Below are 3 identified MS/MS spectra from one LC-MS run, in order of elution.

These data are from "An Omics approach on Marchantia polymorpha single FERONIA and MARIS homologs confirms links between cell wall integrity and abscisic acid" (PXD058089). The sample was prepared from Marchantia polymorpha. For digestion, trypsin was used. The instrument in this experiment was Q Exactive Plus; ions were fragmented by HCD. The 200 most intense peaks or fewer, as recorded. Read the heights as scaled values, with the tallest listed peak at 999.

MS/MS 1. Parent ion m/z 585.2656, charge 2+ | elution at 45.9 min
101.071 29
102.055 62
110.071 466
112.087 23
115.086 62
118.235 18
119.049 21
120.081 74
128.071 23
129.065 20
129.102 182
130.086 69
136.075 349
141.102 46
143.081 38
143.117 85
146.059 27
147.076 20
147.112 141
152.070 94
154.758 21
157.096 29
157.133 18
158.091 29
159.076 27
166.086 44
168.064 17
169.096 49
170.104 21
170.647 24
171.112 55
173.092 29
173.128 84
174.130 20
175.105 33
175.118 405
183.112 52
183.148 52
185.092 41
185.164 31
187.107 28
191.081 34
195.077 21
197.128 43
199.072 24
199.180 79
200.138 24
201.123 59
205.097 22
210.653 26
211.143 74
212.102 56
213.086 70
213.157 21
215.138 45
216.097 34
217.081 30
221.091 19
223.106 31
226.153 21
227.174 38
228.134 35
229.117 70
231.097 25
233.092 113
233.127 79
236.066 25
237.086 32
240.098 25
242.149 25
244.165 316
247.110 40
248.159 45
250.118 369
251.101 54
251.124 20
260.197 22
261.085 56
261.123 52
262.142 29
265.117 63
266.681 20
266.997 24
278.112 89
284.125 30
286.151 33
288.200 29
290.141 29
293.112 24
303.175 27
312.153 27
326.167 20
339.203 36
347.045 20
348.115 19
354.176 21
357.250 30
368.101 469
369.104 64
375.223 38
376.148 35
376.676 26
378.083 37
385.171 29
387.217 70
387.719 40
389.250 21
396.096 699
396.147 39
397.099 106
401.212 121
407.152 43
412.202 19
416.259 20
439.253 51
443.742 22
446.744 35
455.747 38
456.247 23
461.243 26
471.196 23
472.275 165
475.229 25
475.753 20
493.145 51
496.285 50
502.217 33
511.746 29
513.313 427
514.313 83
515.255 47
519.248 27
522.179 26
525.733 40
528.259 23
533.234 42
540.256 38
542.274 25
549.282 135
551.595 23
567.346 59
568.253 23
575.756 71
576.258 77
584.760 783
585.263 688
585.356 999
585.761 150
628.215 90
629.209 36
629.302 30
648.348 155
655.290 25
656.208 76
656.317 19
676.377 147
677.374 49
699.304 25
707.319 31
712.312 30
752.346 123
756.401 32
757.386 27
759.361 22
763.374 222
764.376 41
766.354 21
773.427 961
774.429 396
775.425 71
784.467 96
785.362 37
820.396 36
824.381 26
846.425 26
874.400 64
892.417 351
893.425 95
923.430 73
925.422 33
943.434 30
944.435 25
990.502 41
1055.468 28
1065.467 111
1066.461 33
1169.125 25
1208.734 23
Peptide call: NYEN[+0.9840]VC[+57.0215]TLR (99%)
Mods: deamidation on N4 and carbamidomethylation on C6 | Calculated mass: 1168.5183 Da | Share of listed intensity explained: 22% | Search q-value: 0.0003 | Residues whose order the peaks leave open: N1-Y2
Explained peaks:
- prec 2+, 585.263
- y1, 175.118
- a2, 250.118
- y7, 892.417
- imm Y, 136.075
- y6, 763.374
- y5, 648.348
- prec 2+ 13C, 585.761
- y4, 549.282
- y7 13C, 893.425
- b2, 278.112
- prec-H2O 2+, 576.258
- y7-H2O, 874.400
- imm E, 102.055
- b2-NH3, 261.085
- b3, 407.152
- y6 13C, 764.376
- y2, 288.200
- y1-NH3, 158.091
- b4, 522.179
- imm R-NH3, 112.087
- y3, 389.250
- a2 13C, 251.124

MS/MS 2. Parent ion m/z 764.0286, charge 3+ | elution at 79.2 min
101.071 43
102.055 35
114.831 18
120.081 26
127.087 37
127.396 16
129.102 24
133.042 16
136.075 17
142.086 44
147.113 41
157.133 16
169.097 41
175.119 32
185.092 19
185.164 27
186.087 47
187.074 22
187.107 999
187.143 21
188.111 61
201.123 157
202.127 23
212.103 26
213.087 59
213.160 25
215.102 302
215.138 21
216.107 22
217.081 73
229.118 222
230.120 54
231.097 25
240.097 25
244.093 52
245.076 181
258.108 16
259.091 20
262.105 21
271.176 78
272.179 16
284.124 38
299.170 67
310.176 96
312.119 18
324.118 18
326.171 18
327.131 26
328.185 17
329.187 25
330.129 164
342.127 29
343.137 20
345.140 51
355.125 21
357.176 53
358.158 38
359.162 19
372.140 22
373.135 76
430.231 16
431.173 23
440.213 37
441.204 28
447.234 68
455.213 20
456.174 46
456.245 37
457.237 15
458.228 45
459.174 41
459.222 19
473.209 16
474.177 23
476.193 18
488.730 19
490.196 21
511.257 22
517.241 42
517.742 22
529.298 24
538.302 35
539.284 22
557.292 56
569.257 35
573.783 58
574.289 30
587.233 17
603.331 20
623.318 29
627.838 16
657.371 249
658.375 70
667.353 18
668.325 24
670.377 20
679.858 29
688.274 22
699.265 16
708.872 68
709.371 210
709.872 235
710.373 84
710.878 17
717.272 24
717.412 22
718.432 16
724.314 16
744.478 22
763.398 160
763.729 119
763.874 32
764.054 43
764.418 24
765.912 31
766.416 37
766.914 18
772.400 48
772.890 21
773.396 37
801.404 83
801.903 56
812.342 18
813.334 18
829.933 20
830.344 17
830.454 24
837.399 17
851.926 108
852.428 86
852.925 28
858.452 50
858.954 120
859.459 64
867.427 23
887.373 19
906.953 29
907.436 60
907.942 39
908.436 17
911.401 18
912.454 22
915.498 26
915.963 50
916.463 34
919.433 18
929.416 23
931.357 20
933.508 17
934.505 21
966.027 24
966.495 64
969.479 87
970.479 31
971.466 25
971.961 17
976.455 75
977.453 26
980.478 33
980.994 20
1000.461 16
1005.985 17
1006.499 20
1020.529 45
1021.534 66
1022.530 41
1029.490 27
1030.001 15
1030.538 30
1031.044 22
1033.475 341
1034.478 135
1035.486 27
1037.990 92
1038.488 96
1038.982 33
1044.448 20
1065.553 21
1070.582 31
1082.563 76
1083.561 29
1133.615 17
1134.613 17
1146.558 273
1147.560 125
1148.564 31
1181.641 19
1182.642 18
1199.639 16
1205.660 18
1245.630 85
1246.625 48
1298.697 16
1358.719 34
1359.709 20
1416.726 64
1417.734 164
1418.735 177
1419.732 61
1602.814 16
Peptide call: DVDEQTGGELVLGGM[+15.9949]DPLHYK via the M+1 peak (99%)
Mods: oxidation on M15 | Calculated mass: 2288.0631 Da | Share of listed intensity explained: 55% | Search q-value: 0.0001 | Residues whose order the peaks leave open: D1-V2, G8-E9, P17-L18
Explained peaks:
- a2, 187.107
- y9, 1033.475
- b2, 215.102
- y10, 1146.558
- y5, 657.371
- int DE, 245.076
- b3, 330.129
- y9 13C, 1034.478
- y10 13C, 1147.560
- y16 2+, 851.926
- y19 2+ 13C, 1038.488
- y2, 310.176
- y19 2+, 1037.990
- y9-CH4SO, 969.479
- y16 2+ 13C, 852.428
- y11, 1245.630
- y15 2+, 801.404
- y10-CH4SO, 1082.563
- int DEQ, 373.135
- y8, 976.455
- int DE-CO, 217.081
- y5 13C, 658.375
- y3, 447.234
- a2 13C, 188.111
- y17-NH3 2+, 907.436
- int DP, 213.087
- y10 2+, 573.783
- y15 2+ 13C, 801.903
- int GGEL, 357.176
- int GGE, 244.093
- int TGGE, 345.140
- y17 2+, 915.963
- y11 13C, 1246.625
- y6, 772.400
- imm Q, 101.071
- y9 2+, 517.241
- y1, 147.113
- b4, 459.174
- y17-NH3 2+ 13C, 907.942
- y14 2+ 13C, 773.396
- imm E, 102.055
- y17 2+ 13C, 916.463
- y12, 1358.719
- y18 2+, 980.478
- y19 2+ 13C2, 1038.982
- y10 13C2, 1148.564
- y9-CH4SO 13C, 970.479
- y10 2+ 13C, 574.289
- y11 2+, 623.318
- y17-H2O 2+, 906.953
- y12 2+, 679.858
- y10-CH4SO 13C, 1083.561
- y16 2+ 13C2, 852.925
- int LV-CO, 185.164
- y9 13C2, 1035.486
- y8 13C, 977.453
- y5 2+, 329.187
- y18-H2O 2+, 971.466
- int EQ-H2O, 240.097
- int LV, 213.160
- y1-H2O, 129.102
- b6, 688.274
- b2 13C, 216.107
- y9 2+ 13C, 517.742
- y8-CH4SO, 912.454
- int DEQ-H2O, 355.125
- y14 2+, 772.890
- b10, 1044.448
- b9, 931.357
- int DP-CO, 185.092
- y8 2+, 488.730
- y7, 919.433
- b3-H2O, 312.119
- int DPL, 326.171
- imm Y, 136.075
- y18-H2O 2+ 13C, 971.961
- y19-CH4SO 2+, 1005.985
- b5, 587.233
- y17-NH3 2+ 13C2, 908.436
- int M[+15.9949]DPL, 473.209
- int EQ, 258.108

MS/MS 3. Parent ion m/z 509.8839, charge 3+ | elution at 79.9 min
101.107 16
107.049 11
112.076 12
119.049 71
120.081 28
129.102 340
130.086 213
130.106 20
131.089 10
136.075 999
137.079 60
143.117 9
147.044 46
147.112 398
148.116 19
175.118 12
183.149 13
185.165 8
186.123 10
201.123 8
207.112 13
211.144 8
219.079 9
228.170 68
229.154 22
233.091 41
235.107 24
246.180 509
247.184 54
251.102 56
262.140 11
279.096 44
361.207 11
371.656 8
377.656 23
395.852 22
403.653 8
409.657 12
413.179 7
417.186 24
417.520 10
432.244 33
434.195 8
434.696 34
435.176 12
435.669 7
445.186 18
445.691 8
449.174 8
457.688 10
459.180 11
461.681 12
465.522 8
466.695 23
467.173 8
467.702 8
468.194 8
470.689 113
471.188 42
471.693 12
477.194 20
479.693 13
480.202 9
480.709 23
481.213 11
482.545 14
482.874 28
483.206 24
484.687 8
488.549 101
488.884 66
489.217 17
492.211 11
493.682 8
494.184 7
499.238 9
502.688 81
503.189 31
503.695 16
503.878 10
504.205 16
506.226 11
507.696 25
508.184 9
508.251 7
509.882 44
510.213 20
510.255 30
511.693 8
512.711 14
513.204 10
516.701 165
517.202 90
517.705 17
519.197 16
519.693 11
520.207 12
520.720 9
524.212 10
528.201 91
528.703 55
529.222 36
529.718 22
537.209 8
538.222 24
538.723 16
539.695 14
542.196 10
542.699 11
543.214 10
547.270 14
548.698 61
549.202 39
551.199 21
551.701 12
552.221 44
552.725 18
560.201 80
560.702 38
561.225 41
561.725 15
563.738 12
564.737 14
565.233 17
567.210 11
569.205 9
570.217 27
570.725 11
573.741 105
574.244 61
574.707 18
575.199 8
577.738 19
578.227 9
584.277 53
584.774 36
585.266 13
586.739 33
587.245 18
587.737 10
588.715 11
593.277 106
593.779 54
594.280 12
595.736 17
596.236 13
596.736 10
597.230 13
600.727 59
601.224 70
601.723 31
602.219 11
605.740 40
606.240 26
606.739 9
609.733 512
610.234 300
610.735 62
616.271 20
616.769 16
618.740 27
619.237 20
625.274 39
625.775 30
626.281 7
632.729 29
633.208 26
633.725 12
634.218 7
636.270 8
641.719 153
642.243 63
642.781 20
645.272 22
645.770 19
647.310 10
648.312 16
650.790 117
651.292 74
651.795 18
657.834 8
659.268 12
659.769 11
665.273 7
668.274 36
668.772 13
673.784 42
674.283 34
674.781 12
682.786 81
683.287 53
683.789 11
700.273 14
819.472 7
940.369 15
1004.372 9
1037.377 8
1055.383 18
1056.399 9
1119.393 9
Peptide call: YDSM[+15.9949]LGIFDADVK plus a calcium ion in place of two protons (+37.947 Da), site not determined (90%)
Explained peaks:
- imm Y, 136.075
- y2, 246.180
- y1, 147.112
- y1-H2O, 129.102
- y1-NH3, 130.086
- y12-CH4SO 2+, 650.790
- y11-CH4SO 2+, 593.277
- prec-CH4SO 3+, 488.549
- y12 2+, 682.786
- y12-CH4SO 2+ 13C, 651.292
- y2-H2O, 228.170
- prec-CH4SO 3+ 13C, 488.884
- imm Y 13C, 137.079
- a2, 251.102
- y2 13C, 247.184
- y11-CH4SO 2+ 13C, 593.779
- y12 2+ 13C, 683.287
- prec 3+, 509.882
- b2, 279.096
- y12-H2O 2+, 673.784
- y11 2+, 625.274
- y12-H2O 2+ 13C, 674.283
- y4, 432.244
- y11 2+ 13C, 625.775
- imm F, 120.081
- y11 3+, 417.186
- y2-NH3, 229.154
- prec 3+ 13C, 510.213
- y1-H2O 13C, 130.106
- y11-H2O 2+, 616.271
- y1 13C, 148.116
- y12-CH4SO 2+ 13C2, 651.795
- prec-CH4SO 3+ 13C2, 489.217
- y11-H2O 2+ 13C, 616.769
- imm K, 101.107
- prec-NH3 3+, 504.205
- y12-H2O 2+ 13C2, 674.781
- y11-CH4SO 2+ 13C2, 594.280
- y5-H2O, 567.210
- y3, 361.207
- y12 2+ 13C2, 683.789
- prec-H2O 3+, 503.878
- y11 3+ 13C, 417.520
- y1-NH3 13C, 131.089
- y9-H2O 2+, 499.238
- y11 2+ 13C2, 626.281